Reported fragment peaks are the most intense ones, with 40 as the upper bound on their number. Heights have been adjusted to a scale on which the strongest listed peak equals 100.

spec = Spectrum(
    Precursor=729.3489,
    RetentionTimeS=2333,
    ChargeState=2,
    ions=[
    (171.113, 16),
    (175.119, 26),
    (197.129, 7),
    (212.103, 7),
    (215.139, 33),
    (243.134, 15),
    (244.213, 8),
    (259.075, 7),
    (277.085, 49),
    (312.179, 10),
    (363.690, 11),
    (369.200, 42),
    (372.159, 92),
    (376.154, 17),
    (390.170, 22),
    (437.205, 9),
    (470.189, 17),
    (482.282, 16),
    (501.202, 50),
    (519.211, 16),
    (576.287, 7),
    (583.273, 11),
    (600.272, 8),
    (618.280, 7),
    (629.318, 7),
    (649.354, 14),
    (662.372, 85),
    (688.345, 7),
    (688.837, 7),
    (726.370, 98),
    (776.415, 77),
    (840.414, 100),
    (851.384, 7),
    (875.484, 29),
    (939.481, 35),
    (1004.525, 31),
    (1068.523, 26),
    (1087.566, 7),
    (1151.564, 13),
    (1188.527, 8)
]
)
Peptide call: ELM(+15.99)EVNPM(+15.99)IGHR
Posterior probability: 99%
Mods: oxidation on M3 and oxidation on M8
Theoretical neutral mass: 1456.6803 Da
Error: +2.0 ppm
Backbone bonds with an ion: 10 of 11
Protein match: Pyruvate, phosphate dikinase (PPDK, P37213)
Protein's organism: Entamoeba histolytica
Residues whose order the peaks leave open: E1-L2
Explained peaks:
m/z 171.11: internal IG
m/z 175.12: y(1)
m/z 212.10: internal NP
m/z 215.14: a(2)
m/z 243.13: b(2)
m/z 259.08: internal M(+15.99)E-H2O
m/z 277.09: internal M(+15.99)E
m/z 312.18: y(2)
m/z 363.69: y(6)++
m/z 369.20: y(3)
m/z 372.16: b(3)-H2O
m/z 376.15: internal M(+15.99)EV
m/z 390.17: b(3)
m/z 482.28: y(4)
m/z 501.20: b(4)-H2O
m/z 519.21: b(4)
m/z 600.27: b(5)-H2O
m/z 618.28: b(5)
m/z 629.32: y(5)
m/z 662.37: y(6)-CH4SO
m/z 726.37: y(6)
m/z 776.42: y(7)-CH4SO
m/z 840.41: y(7)
m/z 875.48: y(8)-CH4SO
m/z 939.48: y(8)
m/z 1004.53: y(9)-CH4SO
m/z 1068.52: y(9)
m/z 1151.56: y(10)-CH4SO

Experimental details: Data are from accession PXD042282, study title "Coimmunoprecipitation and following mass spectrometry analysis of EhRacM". The sample is from Entamoeba histolytica HM-1:IMSS. The study asks which proteins bind the Rho small GTPase EhRacM, a negative regulator of macropinocytosis in Entamoeba histolytica. HA-tagged EhRacM and an empty HA vector (mock) were expressed in trophozoites, crosslinked, and immunoprecipitated with anti-HA. Three independent co-IP pairs were analysed by shotgun proteomics. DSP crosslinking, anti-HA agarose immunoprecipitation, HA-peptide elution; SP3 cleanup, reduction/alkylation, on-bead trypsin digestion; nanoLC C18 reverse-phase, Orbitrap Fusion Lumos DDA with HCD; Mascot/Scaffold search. Sample details: strain: HM-1:IMSS; material: trophozoites; genotype: HA-EhRacM overexpression; treatment: DSP crosslinking; medium: BIS medium; extract: anti-HA co-immunoprecipitation eluate. The peptides come from proteins digested with trypsin. Data were collected on Orbitrap Fusion Lumos.